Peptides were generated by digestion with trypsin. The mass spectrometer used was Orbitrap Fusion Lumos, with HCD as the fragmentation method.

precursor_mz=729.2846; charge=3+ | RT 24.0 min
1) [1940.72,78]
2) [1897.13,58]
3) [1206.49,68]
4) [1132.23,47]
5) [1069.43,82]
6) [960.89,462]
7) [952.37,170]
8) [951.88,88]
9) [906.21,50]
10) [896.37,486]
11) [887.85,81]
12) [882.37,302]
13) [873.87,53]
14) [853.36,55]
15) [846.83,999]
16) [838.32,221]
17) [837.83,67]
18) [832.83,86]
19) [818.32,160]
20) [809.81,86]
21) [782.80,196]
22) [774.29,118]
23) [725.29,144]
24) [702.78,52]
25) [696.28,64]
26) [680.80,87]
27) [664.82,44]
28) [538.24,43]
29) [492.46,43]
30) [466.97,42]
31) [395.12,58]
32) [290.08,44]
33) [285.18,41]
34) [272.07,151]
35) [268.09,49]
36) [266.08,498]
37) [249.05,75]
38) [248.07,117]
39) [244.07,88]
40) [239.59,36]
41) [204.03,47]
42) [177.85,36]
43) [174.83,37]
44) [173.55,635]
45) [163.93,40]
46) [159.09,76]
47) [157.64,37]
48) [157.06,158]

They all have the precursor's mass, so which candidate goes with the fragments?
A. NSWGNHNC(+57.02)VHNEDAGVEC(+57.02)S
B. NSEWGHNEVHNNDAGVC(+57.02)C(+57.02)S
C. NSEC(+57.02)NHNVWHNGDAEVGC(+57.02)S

A

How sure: 0.99
Peak identities: 846.83 = b15++, 266.08 = y2, 896.37 = b16++, 960.89 = b17++, 838.32 = b15-NH3++, 782.80 = b13++, 952.37 = b17-NH3++, 818.32 = b14++, 272.07 = internal-EC(+57.02)-H2O, 725.29 = b12++, 774.29 = b13-NH3++, 248.07 = y2-H2O, 951.88 = b17-H2O++, 809.81 = b14-NH3++, 1069.43 = b9, 887.85 = b16-NH3++, 159.09 = imm. W, 1206.49 = b10, 837.83 = b15-H2O++, 696.28 = b6, 395.12 = y3, 290.08 = internal-EC(+57.02)